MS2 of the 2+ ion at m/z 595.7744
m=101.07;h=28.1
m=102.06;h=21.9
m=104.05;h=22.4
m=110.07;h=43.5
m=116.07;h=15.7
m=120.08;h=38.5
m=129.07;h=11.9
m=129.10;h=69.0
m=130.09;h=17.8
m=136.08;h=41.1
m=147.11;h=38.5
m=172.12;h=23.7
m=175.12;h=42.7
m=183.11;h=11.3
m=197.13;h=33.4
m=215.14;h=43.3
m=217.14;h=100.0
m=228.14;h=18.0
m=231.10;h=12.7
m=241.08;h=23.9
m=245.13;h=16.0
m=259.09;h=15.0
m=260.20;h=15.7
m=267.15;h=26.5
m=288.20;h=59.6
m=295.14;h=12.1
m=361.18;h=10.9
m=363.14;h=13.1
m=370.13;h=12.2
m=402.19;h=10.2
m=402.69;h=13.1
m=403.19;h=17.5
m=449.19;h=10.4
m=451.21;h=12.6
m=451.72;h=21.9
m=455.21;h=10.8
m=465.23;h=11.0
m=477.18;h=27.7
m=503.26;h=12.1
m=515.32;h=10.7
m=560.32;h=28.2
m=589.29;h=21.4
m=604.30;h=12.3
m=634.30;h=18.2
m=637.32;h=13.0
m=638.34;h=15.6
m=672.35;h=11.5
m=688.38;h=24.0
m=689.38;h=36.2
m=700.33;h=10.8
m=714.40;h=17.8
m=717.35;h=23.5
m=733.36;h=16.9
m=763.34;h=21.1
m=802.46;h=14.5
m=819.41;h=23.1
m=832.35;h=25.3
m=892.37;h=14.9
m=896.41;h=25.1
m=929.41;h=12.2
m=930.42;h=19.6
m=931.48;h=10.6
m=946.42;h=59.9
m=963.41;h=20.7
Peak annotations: y1 at 175.12 | y5 at 503.26 | y6 at 634.30 | y7 at 763.34 | y8 at 892.37 | y9 at 963.41 | b2 at 228.14 | immonium E at 102.06 | immonium M at 104.05
Potential peptides:
- INAEEMSPSGR, probable, 90%
Error: -4.6 ppm; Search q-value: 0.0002; Protein match: Metaxin-2 (DPMN_078901, A0A9D3YS41); Residues whose order the peaks leave open: I1-N2, S7-G10

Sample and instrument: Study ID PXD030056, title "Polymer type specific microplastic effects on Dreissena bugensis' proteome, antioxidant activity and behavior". Source organism: Dreissena rostriformis bugensis. Quagga mussels (Dreissena bugensis) were exposed for nine days to microplastic particles of polyamide, polyethylene terephthalate, polystyrene or polylactic acid, or to ground mussel shell as a natural particle control. Behaviour, antioxidant enzyme activity and the digestive gland proteome were compared between exposure groups. Conditions of this sample: material: digestive gland. Proteolysis was carried out with trypsin. The data come from Q Exactive HF-X.